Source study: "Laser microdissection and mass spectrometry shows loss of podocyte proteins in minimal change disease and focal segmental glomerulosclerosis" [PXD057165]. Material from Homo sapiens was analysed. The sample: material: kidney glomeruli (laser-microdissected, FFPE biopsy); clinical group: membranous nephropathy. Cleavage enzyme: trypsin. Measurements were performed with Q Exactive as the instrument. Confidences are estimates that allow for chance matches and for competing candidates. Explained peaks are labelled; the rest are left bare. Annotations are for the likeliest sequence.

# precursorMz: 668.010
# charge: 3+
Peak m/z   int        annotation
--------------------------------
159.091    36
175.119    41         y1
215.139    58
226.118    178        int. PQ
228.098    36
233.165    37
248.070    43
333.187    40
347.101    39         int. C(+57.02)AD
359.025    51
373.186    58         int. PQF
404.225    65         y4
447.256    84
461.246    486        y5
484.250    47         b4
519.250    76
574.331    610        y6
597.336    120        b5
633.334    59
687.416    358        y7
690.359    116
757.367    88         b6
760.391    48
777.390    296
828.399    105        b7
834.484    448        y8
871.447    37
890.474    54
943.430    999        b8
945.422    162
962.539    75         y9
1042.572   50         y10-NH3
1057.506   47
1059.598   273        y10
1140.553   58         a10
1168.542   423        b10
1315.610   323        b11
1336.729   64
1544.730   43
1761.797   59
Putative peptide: RPTEIC(+57.02)ADPQFIIGGATR - 99%
PTMs: carbamidomethylation on C6 | Matched intensity: 77% | Backbone bonds with an ion: 12 of 17 | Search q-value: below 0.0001 | Organism: Homo sapiens | Order not fixed by the main ion series: R1-E4, G15-T17